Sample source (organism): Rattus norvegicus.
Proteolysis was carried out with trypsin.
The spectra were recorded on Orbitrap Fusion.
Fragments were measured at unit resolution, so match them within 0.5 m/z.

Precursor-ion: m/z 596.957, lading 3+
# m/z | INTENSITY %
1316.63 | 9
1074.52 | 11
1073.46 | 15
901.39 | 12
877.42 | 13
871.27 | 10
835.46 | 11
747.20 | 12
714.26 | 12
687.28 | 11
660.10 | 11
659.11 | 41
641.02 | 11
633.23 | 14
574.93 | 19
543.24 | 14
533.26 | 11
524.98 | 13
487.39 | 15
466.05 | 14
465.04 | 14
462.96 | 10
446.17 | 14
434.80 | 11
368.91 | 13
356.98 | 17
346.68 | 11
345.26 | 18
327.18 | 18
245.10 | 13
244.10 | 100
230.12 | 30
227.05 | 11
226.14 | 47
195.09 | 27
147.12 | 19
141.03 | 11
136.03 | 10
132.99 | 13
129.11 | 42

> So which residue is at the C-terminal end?
Lysine (K).

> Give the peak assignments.
y1 = 147.12, y2 = 244.10, y3 = 345.26, y4 = 446.17, y7 = 747.20, y11 2+ = 574.93, y13 = 1316.63, y13 2+ = 659.11, b2 = 230.12, y1-H2O = 129.11, y2-H2O = 226.14, y16-H2O 2+ = 835.46, b3-H2O or y3-H2O = 327.18

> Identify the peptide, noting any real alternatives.
TQDQPAGSKEDSVTTPK (99%)